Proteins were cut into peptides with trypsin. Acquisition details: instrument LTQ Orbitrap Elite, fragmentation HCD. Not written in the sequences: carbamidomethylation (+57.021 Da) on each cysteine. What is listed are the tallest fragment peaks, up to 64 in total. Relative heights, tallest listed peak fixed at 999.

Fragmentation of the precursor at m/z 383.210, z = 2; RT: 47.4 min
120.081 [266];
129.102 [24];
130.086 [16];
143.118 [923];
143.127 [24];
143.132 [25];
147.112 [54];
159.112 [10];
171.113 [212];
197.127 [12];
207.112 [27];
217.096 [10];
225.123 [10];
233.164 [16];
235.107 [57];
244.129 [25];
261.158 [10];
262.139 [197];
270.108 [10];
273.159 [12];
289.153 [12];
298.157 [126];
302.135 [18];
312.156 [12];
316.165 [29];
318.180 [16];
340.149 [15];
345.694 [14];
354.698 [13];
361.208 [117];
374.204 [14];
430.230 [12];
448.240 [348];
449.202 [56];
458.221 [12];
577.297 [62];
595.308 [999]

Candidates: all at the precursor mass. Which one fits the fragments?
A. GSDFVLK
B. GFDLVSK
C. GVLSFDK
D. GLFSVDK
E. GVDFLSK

Answer: D
Series b and y, matched ions: 2 for A, 2 for B, 3 for C, 9 for D and 2 for E.

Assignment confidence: 99%
Ions assigned: 147.112 y1 +K, 262.139 y2 +D, 361.208 y3 +V, 448.240 y4 +S, 595.308 y5 +F, 298.157 y5++, 354.698 y6++ +L, 171.113 b2 +GL, 318.180 b3 +F, 129.102 y1-H2O, 130.086 y1-NH3, 244.129 y2-H2O, 430.230 y4-H2O, 577.297 y5-H2O, 289.153 y5-H2O++, 345.694 y6-H2O++, 143.118 a2, 374.204 prec-H2O++, 207.112 internal FS-CO, 217.096 internal FS-H2O, 233.164 internal LF-CO, 235.107 internal FS, 261.158 internal LF, 302.135 internal SVD, 449.202 internal FSVD, 120.081 imm. F